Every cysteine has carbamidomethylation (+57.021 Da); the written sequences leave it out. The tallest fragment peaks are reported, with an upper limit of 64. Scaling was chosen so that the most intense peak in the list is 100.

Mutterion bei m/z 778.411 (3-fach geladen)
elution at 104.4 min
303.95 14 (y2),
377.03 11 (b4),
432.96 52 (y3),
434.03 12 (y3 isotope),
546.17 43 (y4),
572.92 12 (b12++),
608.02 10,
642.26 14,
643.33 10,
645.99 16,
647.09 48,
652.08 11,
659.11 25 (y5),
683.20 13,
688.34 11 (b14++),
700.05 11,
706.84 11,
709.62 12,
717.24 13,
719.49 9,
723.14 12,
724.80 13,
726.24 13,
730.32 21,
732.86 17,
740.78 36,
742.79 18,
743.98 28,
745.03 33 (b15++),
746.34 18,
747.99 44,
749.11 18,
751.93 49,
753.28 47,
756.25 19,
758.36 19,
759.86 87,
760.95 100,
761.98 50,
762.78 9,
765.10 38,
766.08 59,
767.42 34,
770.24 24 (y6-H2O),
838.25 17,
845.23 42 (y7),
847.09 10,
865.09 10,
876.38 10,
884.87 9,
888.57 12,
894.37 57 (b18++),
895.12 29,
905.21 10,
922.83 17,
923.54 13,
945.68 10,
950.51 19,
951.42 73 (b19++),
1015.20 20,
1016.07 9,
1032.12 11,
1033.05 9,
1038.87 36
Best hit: AAYALSQGLGVIACIGELLEER (0.90)
PTMs: only the fixed ones | Chemical formula: C102H169N27O33S | Theoretical neutral mass: 2332.2097 Da | Backbone bonds with an ion: 8 of 21 | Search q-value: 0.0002 | Neutral mass: 2332.211 Da

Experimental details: Proteolysis: trypsin. For these spectra the fragmentation method was CID. MS2 resolution: low (0.5 m/z tolerance).